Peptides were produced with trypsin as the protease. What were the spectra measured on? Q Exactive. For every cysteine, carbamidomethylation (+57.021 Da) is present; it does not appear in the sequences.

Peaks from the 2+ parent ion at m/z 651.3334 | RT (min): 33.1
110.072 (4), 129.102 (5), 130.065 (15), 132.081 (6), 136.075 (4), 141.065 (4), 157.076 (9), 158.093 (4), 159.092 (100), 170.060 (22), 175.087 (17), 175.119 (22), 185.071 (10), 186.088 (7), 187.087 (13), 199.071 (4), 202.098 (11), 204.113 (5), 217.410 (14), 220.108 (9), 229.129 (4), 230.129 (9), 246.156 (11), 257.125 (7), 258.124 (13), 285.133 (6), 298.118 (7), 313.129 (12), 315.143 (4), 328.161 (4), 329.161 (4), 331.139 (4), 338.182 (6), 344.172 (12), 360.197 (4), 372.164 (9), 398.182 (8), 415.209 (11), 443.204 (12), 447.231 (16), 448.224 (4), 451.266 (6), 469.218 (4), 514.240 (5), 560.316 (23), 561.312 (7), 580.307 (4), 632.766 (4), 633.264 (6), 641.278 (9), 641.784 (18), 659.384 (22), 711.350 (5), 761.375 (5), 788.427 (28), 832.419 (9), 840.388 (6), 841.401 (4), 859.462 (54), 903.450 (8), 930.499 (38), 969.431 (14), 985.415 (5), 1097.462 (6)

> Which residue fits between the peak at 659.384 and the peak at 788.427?
Gap 129.043: glutamate (E), residue mass 129.043.

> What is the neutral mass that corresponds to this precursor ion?
It is 1300.652 Da, since (m/z − 1.00728) × 2 gives that value.

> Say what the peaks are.
175.119 -> y1; 246.156 -> y2; 360.197 -> y3; 447.231 -> y4; 560.316 -> y5; 659.384 -> y6; 788.427 -> y7; 859.462 -> y8; 930.499 -> y9; 186.088 -> b3; 372.164 -> b4; 443.204 -> b5; 514.240 -> b6; 229.129 -> y2-NH3; 158.093 -> a3; 344.172 -> a4; 415.209 -> a5; 230.129 -> AW-CO internal; 258.124 -> AW internal; 315.143 -> GAW internal; 329.161 -> AWA internal; 159.092 -> W immonium

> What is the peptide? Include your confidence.
GGAWAAEVISNAR [99%]